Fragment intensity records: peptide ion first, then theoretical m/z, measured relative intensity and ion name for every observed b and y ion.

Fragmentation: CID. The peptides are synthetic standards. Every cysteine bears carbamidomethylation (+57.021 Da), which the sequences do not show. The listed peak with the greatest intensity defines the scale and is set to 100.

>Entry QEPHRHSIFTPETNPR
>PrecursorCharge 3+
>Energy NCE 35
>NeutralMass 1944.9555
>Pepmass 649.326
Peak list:
844.934 100 "y14++"
713.358 79 "y6"
961.474 33 "y8"
814.405 24 "y7"
617.310 22 "b10++"
357.182 16 "y6++"
566.786 14 "b9++"
487.262 12 "y4"
493.252 9 "b8++"
727.879 8 "y12++"
616.305 7 "y5"
785.380 5 "b6"
407.706 5 "y7++"
1074.558 5 "y9"
436.710 4 "b7++"
796.408 3 "y13++"
730.357 3 "b12++"
258.108 3 "b2"
272.172 3 "y2"
1161.590 2 "y10"
386.215 1 "y3"
886.429 1 "b15++"
985.496 1 "b8"
837.903 1 "b14++"
481.241 1 "y8++"
1132.565 1 "b9"
1233.612 1 "b10"
355.161 1 "b3"
780.881 1 "b13++"
308.656 1 "y5++"
492.220 1 "b4"
581.299 1 "y10++"
909.456 1 "y15++"
1298.649 1 "y11"
872.412 1 "b7"
649.828 1 "y11++"
537.783 1 "y9++"
244.135 1 "y4++"
665.836 1 "b11++"

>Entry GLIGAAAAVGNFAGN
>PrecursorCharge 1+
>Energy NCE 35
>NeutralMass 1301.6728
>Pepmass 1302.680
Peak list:
1042.568 100 "b12"
1113.605 82 "b13"
1170.627 81 "b14"
724.435 66 "b9"
749.358 42 "y8"
1019.490 38 "y12"
678.321 29 "y7"
625.367 23 "b8"
1132.575 21 "y13"
895.500 20 "b11"
781.457 14 "b10"
579.252 10 "y6"
891.432 10 "y10"
522.231 10 "y5"
554.330 8 "b7"
820.395 7 "y9"
962.469 6 "y11"
1245.659 4 "y14"
408.188 3 "y4"

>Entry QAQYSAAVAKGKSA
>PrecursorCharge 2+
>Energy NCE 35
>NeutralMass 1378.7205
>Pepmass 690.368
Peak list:
645.844 100 "b13++"
561.336 97 "y6"
626.338 65 "y13++"
602.328 52 "b12++"
802.478 44 "y9"
660.404 39 "y7"
889.510 37 "y10"
731.441 35 "y8"
1052.573 30 "y11"
590.820 29 "y12++"
490.298 25 "y5"
890.437 20 "b9"
819.400 19 "b8"
362.203 19 "y4"
649.294 12 "b6"
491.225 12 "b4"
328.162 11 "b3"
1180.632 10 "y12"
526.790 10 "y11++"
720.331 8 "b7"
445.259 8 "y10++"
1018.532 7 "b10"
578.257 4 "b5"
1075.553 4 "b11"
305.182 4 "y3"
538.280 3 "b11++"
401.743 3 "y9++"
366.224 2 "y8++"
200.103 2 "b2"
1251.669 2 "y13"
1203.648 1 "b12"

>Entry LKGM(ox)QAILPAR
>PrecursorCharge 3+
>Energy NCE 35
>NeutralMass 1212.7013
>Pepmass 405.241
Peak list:
343.209 100 "y3"
456.293 69 "y4"
379.715 68 "b7++"
436.257 60 "b8++"
484.784 59 "b9++"
569.377 45 "y5"
384.740 27 "y7++"
323.173 25 "b6++"
550.816 20 "y10++"
486.768 19 "y9++"
228.650 14 "y4++"
242.186 11 "b2"
758.423 11 "b7"
645.339 11 "b6"
175.119 10 "y1"
446.243 10 "b4"
520.302 9 "b10++"
285.192 7 "y5++"
172.108 7 "y3++"
246.156 6 "y2"
458.258 5 "y8++"
871.507 5 "b8"
320.711 5 "y6++"
574.302 3 "b5"
287.655 3 "b5++"
640.414 1 "y6"
121.597 1 "b2++"
768.473 1 "y7"

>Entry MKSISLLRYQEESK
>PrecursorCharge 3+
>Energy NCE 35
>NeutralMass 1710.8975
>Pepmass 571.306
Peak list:
790.936 100 "y13++"
626.830 48 "y10++"
683.372 47 "y11++"
739.887 42 "b12++"
260.143 24 "b2"
234.145 21 "y2"
783.352 14 "y6"
783.403 14 "b13++"
675.366 10 "b11++"
465.284 8 "b8++"
347.175 6 "b3"
363.187 5 "y3"
526.772 5 "y8++"
1220.682 5 "b10"
929.560 4 "b8"
460.259 3 "b4"
583.314 3 "y9++"
470.230 3 "y7++"
492.230 3 "y4"
660.375 2 "b6"
773.459 2 "b7"
547.291 2 "b5"
610.845 2 "b10++"
939.453 1 "y7"
620.289 1 "y5"
546.815 1 "b9++"
1252.653 1 "y10"
1092.623 1 "b9"
174.091 1 "b3++"
1052.537 1 "y8"
392.180 1 "y6++"
1165.621 1 "y9"
387.233 1 "b7++"
274.149 1 "b5++"
1452.769 1 "y12"
182.097 1 "y3++"
1365.737 1 "y11"

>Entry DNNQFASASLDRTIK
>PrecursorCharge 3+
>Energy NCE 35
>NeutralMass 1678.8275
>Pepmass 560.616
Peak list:
725.886 100 "y13++"
668.865 51 "y12++"
604.835 46 "y11++"
531.301 30 "y10++"
495.783 11 "y9++"
230.077 8 "b2"
472.179 8 "b4"
660.302 7 "b12++"
452.267 4 "y8++"
517.346 4 "y4"
416.748 4 "y7++"
259.176 3 "y4++"
619.247 3 "b5"
344.120 3 "b3"
710.826 3 "b13++"
690.284 2 "b6"
767.368 1 "b14++"
260.197 1 "y2"
373.232 1 "y6++"
632.373 1 "y5"
782.908 1 "y14++"
361.245 1 "y3"
777.316 1 "b7"
745.457 1 "y6"
832.489 1 "y7"
848.353 1 "b8"
1163.496 1 "b11"
935.385 1 "b9"
903.526 1 "y8"
181.126 1 "y3++"
990.558 1 "y9"
1048.469 1 "b10"
1208.663 1 "y11"

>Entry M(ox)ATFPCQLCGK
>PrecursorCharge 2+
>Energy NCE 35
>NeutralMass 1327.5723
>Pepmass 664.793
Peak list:
862.391 100 "y7"
1009.459 42 "y8"
1110.507 17 "y9"
219.080 14 "b2"
431.699 13 "y7++"
320.127 9 "b3"
467.196 9 "b4"
364.165 7 "y3"
477.249 6 "y4"
1125.453 5 "b9"
765.338 5 "y6"
965.422 4 "b8"
605.308 4 "y5"
555.757 3 "y9++"
564.249 3 "b5"
1181.544 2 "y10"
852.338 2 "b7"
505.233 2 "y8++"
1182.474 2 "b10"
591.276 2 "y10++"
303.157 1 "y5++"
204.134 1 "y2"
724.279 1 "b6"
383.173 1 "y6++"

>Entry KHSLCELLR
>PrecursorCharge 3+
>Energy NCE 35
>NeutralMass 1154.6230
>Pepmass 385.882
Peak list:
530.330 100 "y4"
401.287 83 "y3"
288.203 72 "y2"
345.684 53 "y5++"
402.226 30 "y6++"
690.360 28 "y5"
378.179 23 "b6++"
175.119 22 "y1"
466.277 16 "b4"
434.721 16 "b7++"
313.658 14 "b5++"
233.642 11 "b4++"
266.161 10 "b2"
201.147 10 "y3++"
353.193 9 "b3"
514.271 7 "y8++"
445.742 5 "y7++"
626.308 4 "b5"
755.350 4 "b6"
491.263 4 "b8++"
868.435 1 "b7"
265.668 1 "y4++"
177.100 1 "b3++"
803.444 1 "y6"
890.476 1 "y7"